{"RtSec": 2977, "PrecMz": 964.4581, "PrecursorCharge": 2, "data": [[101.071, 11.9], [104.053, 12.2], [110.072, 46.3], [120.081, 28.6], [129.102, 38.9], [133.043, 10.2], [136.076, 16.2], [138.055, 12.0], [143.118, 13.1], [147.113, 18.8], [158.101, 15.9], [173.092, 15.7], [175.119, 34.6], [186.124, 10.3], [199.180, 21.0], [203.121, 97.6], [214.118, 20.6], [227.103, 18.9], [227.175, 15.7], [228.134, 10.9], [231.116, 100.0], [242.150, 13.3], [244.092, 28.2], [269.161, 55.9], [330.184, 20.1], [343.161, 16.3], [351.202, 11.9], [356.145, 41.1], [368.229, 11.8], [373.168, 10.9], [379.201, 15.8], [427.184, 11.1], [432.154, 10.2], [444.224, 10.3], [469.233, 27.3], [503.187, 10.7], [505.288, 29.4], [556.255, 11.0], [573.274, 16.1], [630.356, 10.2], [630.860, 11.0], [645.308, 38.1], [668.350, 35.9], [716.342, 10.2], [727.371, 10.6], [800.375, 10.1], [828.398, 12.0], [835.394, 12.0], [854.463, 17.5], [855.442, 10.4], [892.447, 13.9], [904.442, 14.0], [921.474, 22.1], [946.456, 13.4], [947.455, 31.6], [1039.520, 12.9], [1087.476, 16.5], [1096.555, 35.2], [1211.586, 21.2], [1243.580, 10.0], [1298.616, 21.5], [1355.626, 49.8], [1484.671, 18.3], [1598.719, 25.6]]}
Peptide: MVVNEGSDGGQSVYHVHL, fairly confident, 90%
Molecular formula: C82H126N24O28S | Bonds covered: 13 of 17 | Taxon: Homo sapiens | Observed mass: 1926.902 Da | Order taken from the database: M1-V2, G10-Q11, S12-V13, H17-L18
Peak annotations: imm(Q) at 101.071, imm(M) at 104.053, imm(H) at 110.072, imm(Y) at 136.076, int. VN-CO at 186.124, a2 at 203.121, int. VN at 214.118, b2 at 231.116, int. NE at 244.092, y2 at 269.161, b3 at 330.184, int. VNE at 343.161, y3 at 368.229, b4 at 444.224, y4 at 505.288, b5 at 573.274, y5 at 668.350, y7 at 854.463, y9 at 1039.520, y10 at 1096.555, y11 at 1211.586, y12 at 1298.616, y13 at 1355.626, y14 at 1484.671, y15 at 1598.719

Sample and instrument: organism=Homo sapiens. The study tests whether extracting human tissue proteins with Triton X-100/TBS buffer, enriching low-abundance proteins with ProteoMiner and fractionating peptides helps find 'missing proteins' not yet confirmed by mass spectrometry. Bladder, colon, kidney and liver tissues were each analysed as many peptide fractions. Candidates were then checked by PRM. The spectra were recorded with HCD fragmentation.